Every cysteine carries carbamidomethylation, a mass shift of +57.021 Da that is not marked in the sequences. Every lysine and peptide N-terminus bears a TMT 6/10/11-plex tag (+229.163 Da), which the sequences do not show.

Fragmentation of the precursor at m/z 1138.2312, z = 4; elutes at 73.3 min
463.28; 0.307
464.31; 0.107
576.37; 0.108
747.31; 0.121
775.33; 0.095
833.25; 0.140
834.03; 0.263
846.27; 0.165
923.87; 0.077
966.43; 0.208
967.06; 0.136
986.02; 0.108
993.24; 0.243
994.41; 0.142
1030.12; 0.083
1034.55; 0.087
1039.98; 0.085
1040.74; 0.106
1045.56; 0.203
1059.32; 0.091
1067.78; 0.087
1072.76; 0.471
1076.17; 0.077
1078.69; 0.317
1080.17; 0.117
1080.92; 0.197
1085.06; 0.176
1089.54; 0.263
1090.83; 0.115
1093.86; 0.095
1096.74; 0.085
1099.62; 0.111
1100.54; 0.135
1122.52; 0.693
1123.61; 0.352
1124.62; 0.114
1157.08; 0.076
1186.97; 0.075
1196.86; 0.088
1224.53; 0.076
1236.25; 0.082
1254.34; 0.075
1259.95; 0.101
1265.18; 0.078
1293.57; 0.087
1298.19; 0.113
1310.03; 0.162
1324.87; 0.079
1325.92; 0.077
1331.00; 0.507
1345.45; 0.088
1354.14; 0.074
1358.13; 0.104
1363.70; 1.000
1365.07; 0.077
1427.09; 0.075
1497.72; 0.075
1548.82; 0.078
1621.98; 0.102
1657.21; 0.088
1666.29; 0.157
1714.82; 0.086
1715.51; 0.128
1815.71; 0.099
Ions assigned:
y(2): 463.28
y(3): 576.37
y(5): 747.31
y(13)++: 966.43
y(23)+++: 1072.76
y(24)++: 1666.29
y(25)++: 1714.82
b(5): 775.33
b(6): 846.27
b(7): 993.24
b(8): 1122.52
b(11): 1497.72
b(20)++: 1310.03
y(16)-H3PO4++: 1067.78
y(24)-H2O++: 1657.21
y(24)-H3PO4+++: 1078.69
b(22)-H3PO4++: 1354.14
y(2) 13C: 464.31
b(7) 13C: 994.41
b(8) 13C: 1123.61
Possible identities:
* ETDEAAFEPDYNES(ph)DS(ph)ESNVSVKEEES(ph)SGNISK (25%)
* ETDEAAFEPDYNES(ph)DSES(ph)NVSVKEEES(ph)SGNISK (15%)
* ETDEAAFEPDYNESDS(ph)ES(ph)NVSVKEEES(ph)SGNISK (10%)
* ETDEAAFEPDYNES(ph)DS(ph)ESNVSVKEEESS(ph)GNISK (5%)
Precursor neutral mass: 4548.896 Da

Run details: Source organism: Homo sapiens. Experimental condition: strain: HEK293T; material: cells; extract: phosphopeptide enrichment (Fe-NTA); fraction: 2. Protein digestion was performed with trypsin. MS2 spectra: CID, acquired on Orbitrap Fusion Lumos. The fragment scans are low resolution (about ±0.5 m/z).